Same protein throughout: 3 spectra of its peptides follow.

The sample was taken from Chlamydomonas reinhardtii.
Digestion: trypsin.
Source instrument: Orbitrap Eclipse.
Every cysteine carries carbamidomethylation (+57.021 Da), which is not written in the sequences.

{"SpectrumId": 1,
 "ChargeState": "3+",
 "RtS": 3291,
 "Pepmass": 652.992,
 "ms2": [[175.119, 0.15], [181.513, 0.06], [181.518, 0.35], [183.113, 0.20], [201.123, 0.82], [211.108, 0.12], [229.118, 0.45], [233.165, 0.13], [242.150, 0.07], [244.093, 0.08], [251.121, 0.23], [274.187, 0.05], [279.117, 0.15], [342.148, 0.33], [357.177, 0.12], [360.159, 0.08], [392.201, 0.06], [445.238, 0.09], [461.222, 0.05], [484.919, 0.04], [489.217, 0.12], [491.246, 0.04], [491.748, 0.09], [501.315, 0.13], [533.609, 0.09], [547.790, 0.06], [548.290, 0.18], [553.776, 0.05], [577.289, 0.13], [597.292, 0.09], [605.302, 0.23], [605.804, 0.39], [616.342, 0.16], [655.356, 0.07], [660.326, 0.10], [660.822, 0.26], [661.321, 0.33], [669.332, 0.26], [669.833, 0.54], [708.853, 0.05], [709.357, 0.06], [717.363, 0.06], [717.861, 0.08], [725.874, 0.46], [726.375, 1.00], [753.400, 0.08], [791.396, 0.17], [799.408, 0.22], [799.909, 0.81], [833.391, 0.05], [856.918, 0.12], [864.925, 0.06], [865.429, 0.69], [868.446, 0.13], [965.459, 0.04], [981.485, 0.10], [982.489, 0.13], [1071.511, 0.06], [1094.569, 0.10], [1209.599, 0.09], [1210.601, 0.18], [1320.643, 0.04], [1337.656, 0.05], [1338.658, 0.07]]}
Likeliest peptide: EVMFLQDLNNHDNIVR - 99%
Fragment annotation: 175.119 -> y1, 201.123 -> a2, 211.108 -> b2-18, 229.118 -> b2, 274.187 -> y2, 342.148 -> b3-18, 357.177 -> int. LQD, 360.159 -> b3, 392.201 -> int. MFL, 489.217 -> b4-18, 491.246 -> y8^2+, 501.315 -> y4, 547.790 -> y9^2+, 605.302 -> y10^2+, 616.342 -> y5, 660.326 -> y11-18^2+, 660.822 -> y11-17^2+, 661.321 -> y11-17^2+ M+1, 669.332 -> y11^2+, 717.363 -> y12-17^2+, 717.861 -> y12-17^2+ M+1, 725.874 -> y12^2+, 753.400 -> y6, 799.408 -> y13^2+, 833.391 -> b14-18^2+, 864.925 -> y14^2+, 981.485 -> y8, 1094.569 -> y9, 1209.599 -> y10, 1337.656 -> y11, 1338.658 -> y11 M+1

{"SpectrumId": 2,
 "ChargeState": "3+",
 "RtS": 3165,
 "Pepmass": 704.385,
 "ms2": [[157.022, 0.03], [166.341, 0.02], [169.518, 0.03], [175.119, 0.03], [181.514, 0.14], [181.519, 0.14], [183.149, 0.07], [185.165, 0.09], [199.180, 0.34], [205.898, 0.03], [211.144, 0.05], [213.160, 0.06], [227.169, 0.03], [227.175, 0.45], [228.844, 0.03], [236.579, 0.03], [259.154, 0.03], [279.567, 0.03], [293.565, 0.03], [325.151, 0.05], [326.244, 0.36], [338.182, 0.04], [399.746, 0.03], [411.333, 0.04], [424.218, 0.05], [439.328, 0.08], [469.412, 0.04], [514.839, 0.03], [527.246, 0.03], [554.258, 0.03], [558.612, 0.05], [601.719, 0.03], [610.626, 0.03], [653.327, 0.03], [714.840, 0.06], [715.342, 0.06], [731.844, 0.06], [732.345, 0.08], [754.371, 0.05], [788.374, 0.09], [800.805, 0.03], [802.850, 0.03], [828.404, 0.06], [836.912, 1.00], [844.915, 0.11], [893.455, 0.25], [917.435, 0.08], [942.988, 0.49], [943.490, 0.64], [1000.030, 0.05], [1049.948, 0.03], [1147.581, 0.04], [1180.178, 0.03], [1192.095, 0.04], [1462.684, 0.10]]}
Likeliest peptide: IIVLPISDNTKYTVSEYR - 99%
Fragment annotation: 175.119 -> y1, 183.149 -> int. LP-28, 185.165 -> int. IV-28, 199.180 -> a2, 211.144 -> int. LP, 213.160 -> int. IV, 227.175 -> b2, 326.244 -> b3, 338.182 -> y2, 411.333 -> a4, 439.328 -> b4, 527.246 -> int. PISDN, 554.258 -> y4, 653.327 -> y5, 731.844 -> y12^2+, 732.345 -> y12^2+ M+1, 754.371 -> y6, 828.404 -> y14-17^2+, 836.912 -> y14^2+, 893.455 -> y15^2+, 917.435 -> y7, 942.988 -> y16^2+, 943.490 -> y16^2+ M+1, 1462.684 -> y12

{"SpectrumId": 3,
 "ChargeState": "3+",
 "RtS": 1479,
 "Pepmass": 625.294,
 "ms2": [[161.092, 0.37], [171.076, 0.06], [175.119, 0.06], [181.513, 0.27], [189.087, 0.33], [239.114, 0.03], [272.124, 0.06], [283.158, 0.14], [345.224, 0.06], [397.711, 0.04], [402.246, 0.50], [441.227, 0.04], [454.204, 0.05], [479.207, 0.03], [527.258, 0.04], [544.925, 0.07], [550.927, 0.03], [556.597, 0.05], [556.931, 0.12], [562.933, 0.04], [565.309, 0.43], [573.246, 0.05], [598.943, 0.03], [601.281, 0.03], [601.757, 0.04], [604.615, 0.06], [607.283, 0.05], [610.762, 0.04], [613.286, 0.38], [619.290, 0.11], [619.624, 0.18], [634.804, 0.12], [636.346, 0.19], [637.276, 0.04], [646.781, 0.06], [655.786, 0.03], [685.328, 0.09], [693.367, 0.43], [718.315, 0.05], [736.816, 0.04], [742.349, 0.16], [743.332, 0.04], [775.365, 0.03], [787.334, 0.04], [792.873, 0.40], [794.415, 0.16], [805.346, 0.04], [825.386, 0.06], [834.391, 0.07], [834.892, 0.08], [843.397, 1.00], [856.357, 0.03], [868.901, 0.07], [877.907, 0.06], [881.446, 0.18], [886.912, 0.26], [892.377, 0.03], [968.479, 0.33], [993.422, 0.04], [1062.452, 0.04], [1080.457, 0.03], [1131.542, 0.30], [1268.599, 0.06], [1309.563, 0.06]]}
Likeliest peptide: TSTTNTHYSSTGAYGAVR - 99%
Fragment annotation: 161.092 -> a2, 171.076 -> b2-18, 175.119 -> y1, 189.087 -> b2, 239.114 -> int. TH, 272.124 -> b3-18, 283.158 -> y5^2+, 345.224 -> y3, 397.711 -> y8^2+, 402.246 -> y4, 441.227 -> y9^2+, 454.204 -> int. TNTH, 565.309 -> y5, 610.762 -> b12-18^2+, 619.290 -> parent-18^3+, 619.624 -> parent-17^3+, 634.804 -> y12^2+, 636.346 -> y6, 685.328 -> y13^2+, 693.367 -> y7, 736.816 -> b14^2+, 742.349 -> y14^2+, 743.332 -> b7, 792.873 -> y15^2+, 794.415 -> y8, 834.391 -> y16-18^2+, 834.892 -> y16-18^2+ M+1, 843.397 -> y16^2+, 877.907 -> y17-18^2+, 881.446 -> y9, 886.912 -> y17^2+, 968.479 -> y10, 993.422 -> b9, 1062.452 -> b10-18, 1080.457 -> b10, 1131.542 -> y11, 1268.599 -> y12, 1309.563 -> b13

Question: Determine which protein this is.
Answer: Mitogen-activated protein kinase (CHLRE_13g607300v5, A0A2K3D1L5).

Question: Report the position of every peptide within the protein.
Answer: EVMFLQDLNNHDNIVR (61-76), IIVLPISDNTKYTVSEYR (319-336), TSTTNTHYSSTGAYGAVR (415-432).

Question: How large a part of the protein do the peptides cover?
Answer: Coverage 12% (52/433 residues).